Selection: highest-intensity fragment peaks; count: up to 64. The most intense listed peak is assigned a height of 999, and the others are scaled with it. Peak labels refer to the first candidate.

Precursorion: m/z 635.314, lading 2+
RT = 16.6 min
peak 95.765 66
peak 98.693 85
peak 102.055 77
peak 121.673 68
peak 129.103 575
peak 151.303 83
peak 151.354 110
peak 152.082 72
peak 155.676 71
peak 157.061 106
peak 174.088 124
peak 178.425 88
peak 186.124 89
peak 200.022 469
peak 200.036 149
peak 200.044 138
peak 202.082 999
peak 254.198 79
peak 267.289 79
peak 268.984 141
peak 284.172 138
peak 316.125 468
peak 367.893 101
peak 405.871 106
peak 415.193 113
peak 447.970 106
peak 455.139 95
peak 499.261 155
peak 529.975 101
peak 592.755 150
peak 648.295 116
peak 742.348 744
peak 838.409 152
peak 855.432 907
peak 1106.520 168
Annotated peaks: y2 +HK (284.172), y4 +TN (499.261), y6 +NE (742.348), y7 +I (855.432), b2 +NS (202.082), b3 +N (316.125), b4 +V (415.193), y1-H2O (129.103), y7-NH3 (838.409), a2 (174.088), imm. E (102.055)
Leading candidate: NSNVINETNHK 99%
Modifications: none; Chemical formula: C51H84N18O20; Monoisotopic mass: 1268.6109 Da; Intensity explained: 61%; Backbone bonds with an ion: 6 of 10; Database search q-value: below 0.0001; Protein match: Protein HflC (hflC, A0AAE6M656); Observed mass: 1268.613 Da

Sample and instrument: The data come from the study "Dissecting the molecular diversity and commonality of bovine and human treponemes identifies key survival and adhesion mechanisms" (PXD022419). Sample details: organism: Treponema phagedenis; material: cell pellet. Proteins were proteolysed with trypsin. Mass spectrometer used: Q Exactive.